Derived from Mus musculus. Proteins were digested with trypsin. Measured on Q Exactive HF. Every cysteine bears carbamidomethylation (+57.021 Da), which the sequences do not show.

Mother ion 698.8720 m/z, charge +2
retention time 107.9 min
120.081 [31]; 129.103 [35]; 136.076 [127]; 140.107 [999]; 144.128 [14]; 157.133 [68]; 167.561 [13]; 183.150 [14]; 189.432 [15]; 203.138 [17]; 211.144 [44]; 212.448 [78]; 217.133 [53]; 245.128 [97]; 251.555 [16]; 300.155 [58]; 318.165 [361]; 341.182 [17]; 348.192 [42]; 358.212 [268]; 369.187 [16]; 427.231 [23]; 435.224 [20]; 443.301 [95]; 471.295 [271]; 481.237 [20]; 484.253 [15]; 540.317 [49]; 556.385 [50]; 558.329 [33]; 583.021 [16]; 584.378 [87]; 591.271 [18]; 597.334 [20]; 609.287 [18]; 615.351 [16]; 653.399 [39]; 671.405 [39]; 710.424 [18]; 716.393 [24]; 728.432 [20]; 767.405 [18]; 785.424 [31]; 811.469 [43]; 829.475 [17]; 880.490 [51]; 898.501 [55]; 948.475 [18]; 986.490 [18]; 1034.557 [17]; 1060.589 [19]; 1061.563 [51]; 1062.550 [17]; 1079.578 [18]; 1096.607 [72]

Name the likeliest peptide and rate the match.
IPFLLSGTSYK[Propionyl]D
Confidence in the match: good

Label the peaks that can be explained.
- 318.165: y2
- 471.295: b4
- 358.212: b3
- 136.076: Y immonium
- 245.128: internal PF
- 443.301: a4
- 584.378: b5
- 300.155: y2-H2O
- 898.501: b9-H2O
- 217.133: internal PF-CO
- 1061.563: b10-H2O
- 556.385: a5
- 211.144: b2
- 811.469: b8-H2O
- 348.192: internal YK[Propionyl]
- 653.399: b6-H2O
- 671.405: b6
- 558.329: internal PFLLS
- 120.081: F immonium
- 728.432: b7
- 435.224: internal SYK[Propionyl]
- 1079.578: b10
- 710.424: b7-H2O
- 829.475: b8
- 615.351: internal PFLLSG
- 183.150: a2

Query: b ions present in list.
b2, b3, b4, b5, b6, b7, b8 and b10.